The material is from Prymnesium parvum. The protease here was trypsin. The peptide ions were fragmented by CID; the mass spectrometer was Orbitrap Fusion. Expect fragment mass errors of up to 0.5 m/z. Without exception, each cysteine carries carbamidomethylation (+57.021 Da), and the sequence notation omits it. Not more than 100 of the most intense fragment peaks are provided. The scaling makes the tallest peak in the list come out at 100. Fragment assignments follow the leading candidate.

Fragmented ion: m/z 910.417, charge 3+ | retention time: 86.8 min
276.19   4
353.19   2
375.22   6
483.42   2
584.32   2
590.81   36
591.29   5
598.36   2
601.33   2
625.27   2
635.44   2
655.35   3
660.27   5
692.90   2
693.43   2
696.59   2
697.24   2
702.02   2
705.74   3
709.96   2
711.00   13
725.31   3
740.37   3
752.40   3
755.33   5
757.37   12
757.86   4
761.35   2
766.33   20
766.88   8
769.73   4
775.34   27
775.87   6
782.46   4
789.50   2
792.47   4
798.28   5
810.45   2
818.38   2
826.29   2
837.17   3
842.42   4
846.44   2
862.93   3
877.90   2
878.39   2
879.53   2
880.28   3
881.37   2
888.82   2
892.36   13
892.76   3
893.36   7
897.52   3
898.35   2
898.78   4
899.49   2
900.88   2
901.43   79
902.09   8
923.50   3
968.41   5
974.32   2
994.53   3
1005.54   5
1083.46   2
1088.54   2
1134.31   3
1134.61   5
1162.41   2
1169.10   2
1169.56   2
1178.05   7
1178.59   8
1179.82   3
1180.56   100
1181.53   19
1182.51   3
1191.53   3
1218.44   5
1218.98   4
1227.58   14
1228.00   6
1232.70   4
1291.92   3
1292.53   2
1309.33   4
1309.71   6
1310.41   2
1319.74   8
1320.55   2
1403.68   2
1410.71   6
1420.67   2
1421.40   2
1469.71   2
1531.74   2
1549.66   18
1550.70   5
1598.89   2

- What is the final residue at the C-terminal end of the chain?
  K, that is, lysine.

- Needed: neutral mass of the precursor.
  That works out to 2728.229 Da: (m/z − 1.00728) × 3.

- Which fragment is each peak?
  276.19,y2
375.22,y3
635.44,y5
782.46,y6
1083.46,y9
1180.56,y10
590.81,y10²⁺
1309.71,y11
655.35,y11²⁺
1410.71,y12
862.93,y15²⁺
483.42,b4
598.36,b5
842.42,b7
1005.54,b8
1134.61,b9
1191.53,b10
1319.74,b11
1420.67,b12
711.00,b12²⁺
1549.66,b13
775.34,b13²⁺
1178.05,b20²⁺
1227.58,b21²⁺
1403.68,b12-NH3
1531.74,b13-H2O
766.33,b13-H2O²⁺
1181.53,y10 13C
1320.55,b11 13C
1550.70,b13 13C

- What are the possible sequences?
  KLQLDEDYEGQTEPDGEM(ox)FLVEK
P(correct): 99%

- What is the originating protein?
  Large ribosomal subunit protein uL18 C-terminal eukaryotes domain-containing protein (AB1Y20_023237, A0AB34JFM4), residues 112 to 134.

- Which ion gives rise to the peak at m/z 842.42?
  The ion at m/z 842.42 is b7, corresponding to the first 7 residues (KLQLDED), charge 1+.

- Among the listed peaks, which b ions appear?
  b4, b5, b7, b8, b9, b10, b11, b12, b13, b20 and b21.